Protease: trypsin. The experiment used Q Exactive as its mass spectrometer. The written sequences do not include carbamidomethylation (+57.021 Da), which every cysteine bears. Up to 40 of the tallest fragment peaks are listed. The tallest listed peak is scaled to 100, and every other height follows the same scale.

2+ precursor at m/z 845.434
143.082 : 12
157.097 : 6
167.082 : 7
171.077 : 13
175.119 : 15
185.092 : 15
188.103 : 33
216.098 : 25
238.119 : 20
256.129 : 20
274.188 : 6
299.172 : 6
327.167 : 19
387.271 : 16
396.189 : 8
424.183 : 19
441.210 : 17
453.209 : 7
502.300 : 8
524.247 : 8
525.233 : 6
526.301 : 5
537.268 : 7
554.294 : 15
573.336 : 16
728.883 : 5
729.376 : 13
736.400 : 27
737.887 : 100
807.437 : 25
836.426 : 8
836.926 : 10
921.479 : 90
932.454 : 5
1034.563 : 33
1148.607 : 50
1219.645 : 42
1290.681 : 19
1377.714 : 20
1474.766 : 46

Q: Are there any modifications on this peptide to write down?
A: No, there is none to report.

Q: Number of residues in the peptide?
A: 16 residues long.

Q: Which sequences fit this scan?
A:
1. NTPSAANINAYADIVR - almost certain, 99%

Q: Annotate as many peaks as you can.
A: 143.082 [internal AA] | 157.097 [internal PS-CO] | 167.082 [internal PS-H2O] | 175.119 [y1+] | 185.092 [internal PS] | 188.103 [a2+] | 216.098 [b2+] | 238.119 [internal PSA-H2O] | 256.129 [internal PSA] | 274.188 [y2+] | 299.172 [internal ANI] | 327.167 [internal PSAA] | 387.271 [y3+] | 441.210 [internal PSAAN] | 453.209 [b5-H2O+] | 502.300 [y4+] | 524.247 [b6-H2O+] | 525.233 [b6-NH3+] | 554.294 [internal PSAANI] | 573.336 [y5+] | 728.883 [y14-H2O++] | 729.376 [y14-NH3++] | 736.400 [y6+] | 737.887 [y14++] | 807.437 [y7+] | 836.426 [parent-H2O++] | 836.926 [parent-NH3++] | 921.479 [y8+] | 1034.563 [y9+] | 1148.607 [y10+] | 1219.645 [y11+] | 1290.681 [y12+] | 1377.714 [y13+] | 1474.766 [y14+]